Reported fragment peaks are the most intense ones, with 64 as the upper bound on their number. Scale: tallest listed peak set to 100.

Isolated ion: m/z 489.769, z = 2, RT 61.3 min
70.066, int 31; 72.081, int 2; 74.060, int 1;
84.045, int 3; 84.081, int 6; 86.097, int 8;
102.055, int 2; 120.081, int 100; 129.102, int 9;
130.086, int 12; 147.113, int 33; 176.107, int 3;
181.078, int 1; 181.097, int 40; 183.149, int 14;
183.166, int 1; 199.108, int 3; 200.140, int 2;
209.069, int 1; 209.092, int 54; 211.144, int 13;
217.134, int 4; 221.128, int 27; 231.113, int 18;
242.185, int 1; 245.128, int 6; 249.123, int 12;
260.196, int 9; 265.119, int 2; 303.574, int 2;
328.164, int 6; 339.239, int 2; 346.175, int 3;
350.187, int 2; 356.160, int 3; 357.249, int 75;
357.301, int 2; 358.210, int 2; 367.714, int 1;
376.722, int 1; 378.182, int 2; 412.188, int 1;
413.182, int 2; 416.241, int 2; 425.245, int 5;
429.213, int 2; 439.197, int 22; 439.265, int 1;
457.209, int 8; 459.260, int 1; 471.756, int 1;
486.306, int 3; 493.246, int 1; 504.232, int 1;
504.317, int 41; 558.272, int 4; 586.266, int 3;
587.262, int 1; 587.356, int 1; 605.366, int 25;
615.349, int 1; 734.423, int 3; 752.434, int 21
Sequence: EPFTFPIK - 99%
PTMs: none; Elemental formula: C49H71N9O12; Theoretical neutral mass: 977.5222 Da; Cleavages seen: 7 of 7; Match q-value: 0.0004; Precursor neutral mass: 977.523 Da; Order taken from the database: none
What each peak is:
70.066, int 31 immonium P; 72.081, int 2 none; 74.060, int 1 immonium T;
84.045, int 3 immonium E-H2O; 84.081, int 6 immonium K-NH3; 86.097, int 8 immonium L/I;
102.055, int 2 a_1; 120.081, int 100 immonium F; 129.102, int 9 y_1-H2O;
130.086, int 12 y_1-NH3; 147.113, int 33 y_1; 176.107, int 3 none;
181.078, int 1 none; 181.097, int 40 none; 183.149, int 14 PI-CO internal;
183.166, int 1 none; 199.108, int 3 a_2; 200.140, int 2 none;
209.069, int 1 none; 209.092, int 54 b_2-H2O; 211.144, int 13 PI internal;
217.134, int 4 PF-CO internal; 221.128, int 27 FT-CO internal; 231.113, int 18 FT-H2O internal;
242.185, int 1 y_2-H2O; 245.128, int 6 PF internal; 249.123, int 12 FT internal;
260.196, int 9 y_2; 265.119, int 2 none; 303.574, int 2 none;
328.164, int 6 none; 339.239, int 2 y_3-H2O; 346.175, int 3 a_3;
350.187, int 2 none; 356.160, int 3 b_3-H2O; 357.249, int 75 y_3;
357.301, int 2 none; 358.210, int 2 FPI internal; 367.714, int 1 y_6-H2O^2;
376.722, int 1 y_6^2; 378.182, int 2 none; 412.188, int 1 none;
413.182, int 2 none; 416.241, int 2 y_7-H2O^2; 425.245, int 5 y_7^2;
429.213, int 2 none; 439.197, int 22 none; 439.265, int 1 none;
457.209, int 8 b_4-H2O; 459.260, int 1 TFPI internal; 471.756, int 1 none;
486.306, int 3 y_4-H2O; 493.246, int 1 PFTF internal; 504.232, int 1 none;
504.317, int 41 y_4; 558.272, int 4 none; 586.266, int 3 none;
587.262, int 1 none; 587.356, int 1 y_5-H2O; 605.366, int 25 y_5;
615.349, int 1 none; 734.423, int 3 y_6-H2O; 752.434, int 21 y_6

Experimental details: Origin (species): Bos taurus. The sample: strain: German Holstein; material: kidney cortex and medulla; medium: total mixed ration, 15% crude protein. enzyme=trypsin. Instrument of acquisition: Q Exactive HF.